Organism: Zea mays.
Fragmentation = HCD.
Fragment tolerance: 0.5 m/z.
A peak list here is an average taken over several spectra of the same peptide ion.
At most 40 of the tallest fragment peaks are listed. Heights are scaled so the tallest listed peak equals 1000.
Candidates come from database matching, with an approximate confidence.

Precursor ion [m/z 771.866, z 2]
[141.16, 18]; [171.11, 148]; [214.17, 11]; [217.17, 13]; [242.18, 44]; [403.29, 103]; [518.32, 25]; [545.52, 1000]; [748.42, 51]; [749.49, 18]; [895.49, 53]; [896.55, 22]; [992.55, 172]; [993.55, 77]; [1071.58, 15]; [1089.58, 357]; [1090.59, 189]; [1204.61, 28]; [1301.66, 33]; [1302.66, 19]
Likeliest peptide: VAAPDPPFTEDMPR
Conf.: 0.99
Mods: none
Monoisotopic mass: 1541.7184 Da
Intensity explained: 99%
Cleavages seen: 10 of 13
Fragment ions:
m/z 171.11: b2+
m/z 214.17: a3+
m/z 242.18: b3+
m/z 403.29: y3+
m/z 518.32: y4+
m/z 545.52: y9++
m/z 748.42: y6+
m/z 749.49: y6+ M+1
m/z 895.49: y7+
m/z 896.55: b9+
m/z 992.55: y8+
m/z 993.55: y8+ M+1
m/z 1071.58: y9-H2O+
m/z 1089.58: y9+
m/z 1090.59: y9+ M+1
m/z 1204.61: y10+
m/z 1301.66: y11+
m/z 1302.66: y11+ M+1